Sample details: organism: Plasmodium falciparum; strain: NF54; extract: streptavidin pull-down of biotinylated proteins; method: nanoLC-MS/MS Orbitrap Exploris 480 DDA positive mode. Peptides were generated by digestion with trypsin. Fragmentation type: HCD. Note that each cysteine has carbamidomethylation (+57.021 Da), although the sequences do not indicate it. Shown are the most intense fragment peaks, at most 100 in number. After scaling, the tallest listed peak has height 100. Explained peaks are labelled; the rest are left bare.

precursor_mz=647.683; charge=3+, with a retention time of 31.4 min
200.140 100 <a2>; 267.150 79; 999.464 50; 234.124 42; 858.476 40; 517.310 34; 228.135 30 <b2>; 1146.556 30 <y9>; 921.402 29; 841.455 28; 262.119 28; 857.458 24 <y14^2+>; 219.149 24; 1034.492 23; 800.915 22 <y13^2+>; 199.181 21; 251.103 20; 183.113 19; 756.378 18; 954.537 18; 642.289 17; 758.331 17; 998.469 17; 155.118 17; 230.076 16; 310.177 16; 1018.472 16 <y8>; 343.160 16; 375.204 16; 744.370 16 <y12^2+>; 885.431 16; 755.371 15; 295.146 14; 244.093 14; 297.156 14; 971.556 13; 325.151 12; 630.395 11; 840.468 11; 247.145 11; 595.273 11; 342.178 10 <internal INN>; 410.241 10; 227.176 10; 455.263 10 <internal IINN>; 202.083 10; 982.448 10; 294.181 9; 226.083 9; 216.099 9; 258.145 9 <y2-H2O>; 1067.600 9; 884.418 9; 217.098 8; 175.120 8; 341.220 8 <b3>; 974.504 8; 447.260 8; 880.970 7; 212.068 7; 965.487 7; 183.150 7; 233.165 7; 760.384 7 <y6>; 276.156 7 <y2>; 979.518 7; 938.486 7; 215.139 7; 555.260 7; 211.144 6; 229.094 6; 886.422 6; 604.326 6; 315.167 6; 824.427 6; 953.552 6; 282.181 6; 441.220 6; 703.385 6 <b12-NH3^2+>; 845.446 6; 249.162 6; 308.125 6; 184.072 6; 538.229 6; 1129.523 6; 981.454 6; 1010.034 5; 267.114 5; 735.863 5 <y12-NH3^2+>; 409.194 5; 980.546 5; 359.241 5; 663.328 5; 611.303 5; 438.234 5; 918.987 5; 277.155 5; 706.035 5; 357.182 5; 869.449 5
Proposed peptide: NIIINNIKEELQNEEK, 0.90
PTMs: none
Molecular formula: C83H141N23O30
Theoretical neutral mass: 1940.0215 Da
Intensity explained: 22%
Bond coverage: 7 of 15
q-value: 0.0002
Precursor neutral mass: 1940.027 Da
Order taken from the database: N1-I2, N5-I7, L11-E14, E15-K16
Another precursor seems to contribute: FFNELSNMYK, charge 2, m/z 646.80; its peaks: b2 295.146, y2 310.177, y3 441.220, b4 538.229, y4 555.260, y5 642.289, y7 884.418, y8 998.469